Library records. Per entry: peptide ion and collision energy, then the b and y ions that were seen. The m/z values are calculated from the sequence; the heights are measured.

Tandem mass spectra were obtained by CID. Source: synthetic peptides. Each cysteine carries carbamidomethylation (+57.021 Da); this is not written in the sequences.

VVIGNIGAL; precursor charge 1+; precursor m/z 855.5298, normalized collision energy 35
373.245 5 y4+
483.293 29 b5+
487.287 10 y5+
544.309 33 y6+
596.377 100 b6+
653.398 21 b7+
657.393 81 y7+
724.435 83 b8+

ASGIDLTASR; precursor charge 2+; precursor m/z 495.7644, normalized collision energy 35
159.076 3 b2+
175.119 1 y1+
216.098 3 b3+
262.151 9 y2+
329.182 26 b4+
333.188 20 y3+
416.730 9 y8++
434.236 37 y4+
444.209 16 b5+
460.246 12 y9++
547.320 23 y5+
557.293 16 b6+
658.341 9 b7+
662.347 100 y6+
729.378 5 b8+
775.431 6 y7+
816.410 2 b9+
832.452 32 y8+
919.484 1 y9+

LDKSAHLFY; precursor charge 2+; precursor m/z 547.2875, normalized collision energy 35
182.081 9 y1+
229.118 11 b2+
326.674 2 b6++
329.150 34 y2+
357.213 2 b3+
369.184 5 y6++
383.216 11 b7++
433.232 20 y7++
442.234 31 y3+
444.245 2 b4+
456.751 100 b8++
490.745 10 y8++
515.282 7 b5+
579.293 9 y4+
650.330 3 y5+
652.341 22 b6+
737.362 13 y6+
765.425 48 b7+
865.457 10 y7+
912.494 13 b8+
980.484 4 y8+

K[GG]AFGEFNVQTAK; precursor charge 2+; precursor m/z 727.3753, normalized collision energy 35
218.150 2 y2+
314.182 31 b2+
319.198 11 y3+
330.687 1 y6++
397.695 1 b6++
404.222 2 y7++
447.256 11 y4+
454.717 1 b7++
461.251 46 b3+
468.743 3 y8++
497.254 2 y9++
504.251 1 b8++
518.272 10 b4+
546.325 11 y5+
568.280 1 b9++
570.788 3 y10++
606.306 3 y11++
618.804 5 b10++
647.315 23 b5+
654.323 8 b11++
660.367 18 y6+
794.383 11 b6+
807.436 30 y7+
908.426 9 b7+
936.479 13 y8+
993.500 80 y9+
1007.495 14 b8+
1135.553 13 b9+
1140.568 100 y10+
1211.605 7 y11+
1236.601 8 b10+
1307.638 9 b11+

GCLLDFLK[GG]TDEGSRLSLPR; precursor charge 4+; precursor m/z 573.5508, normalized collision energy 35
218.059 6 b2+
331.143 6 b3+
410.886 1 y11+++
443.267 6 y8++
444.228 4 b4+
491.599 18 y12+++
507.788 9 y9++
529.293 7 y13+++
531.276 4 b8++
559.254 6 b5+
565.302 12 y10++
578.316 2 y14+++
615.826 24 y11++
616.659 26 y15+++
639.313 3 b10++
654.353 62 y16+++
692.048 100 y17+++
703.835 1 b11++
706.323 2 b6+
736.894 7 y12++
793.436 1 y13++
819.407 3 b7+
924.484 1 y15++

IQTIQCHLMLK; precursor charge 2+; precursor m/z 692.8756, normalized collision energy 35
242.150 26 b2+
260.197 17 y2+
343.198 30 b3+
391.237 35 y3+
401.209 9 y6++
441.219 9 b7++
456.282 17 b4+
465.238 26 y7++
504.321 39 y4+
521.780 17 y8++
563.281 48 b9++
572.304 91 y9++
584.340 9 b5+
619.823 48 b10++
636.334 74 y10++
641.380 57 y5+
744.371 9 b6+
801.411 48 y6+
881.430 22 b7+
929.470 91 y7+
994.514 30 b8+
1042.554 39 y8+
1125.554 35 b9+
1143.601 100 y9+
1238.638 30 b10+

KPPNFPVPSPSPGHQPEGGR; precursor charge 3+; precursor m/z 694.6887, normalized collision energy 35
226.155 2 b2+
289.162 6 y3+
341.190 1 b6++
390.691 6 y7++
419.202 1 y8++
437.251 2 b4+
467.728 38 y9++
511.244 2 y10++
515.257 37 y5+
559.771 10 y11++
584.319 4 b5+
603.286 1 y12++
623.335 1 b12++
643.316 19 y6+
651.813 100 y13++
681.372 2 b6+
720.375 15 b14++
749.873 11 y15++
780.440 18 b7+
784.404 28 b15++
823.408 4 y16++
837.396 5 y8+
880.429 2 y17++
897.452 8 b17++
928.956 22 y18++
934.449 14 y9+
964.525 10 b9+
977.482 4 y19++
1021.481 4 y10+
1061.578 1 b10+
1118.534 4 y11+
1148.610 12 b11+
1302.684 4 b13+

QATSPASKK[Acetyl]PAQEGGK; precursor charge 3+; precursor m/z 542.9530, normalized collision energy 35
200.103 2 b2+
261.156 4 y3+
343.677 20 y7++
386.203 1 b8++
390.198 2 y4+
428.730 26 y8++
471.256 5 b9++
492.777 14 y9++
518.257 4 y5+
519.783 2 b10++
536.293 5 y10++
555.301 1 b11++
556.273 1 b6+
571.812 5 y11++
589.294 4 y6+
620.338 100 y12++
663.854 14 y13++
686.347 78 y7+
714.378 46 y14++
740.873 3 b15++
749.897 3 y15++
771.400 18 b8+
856.452 7 y8+
984.547 3 y9+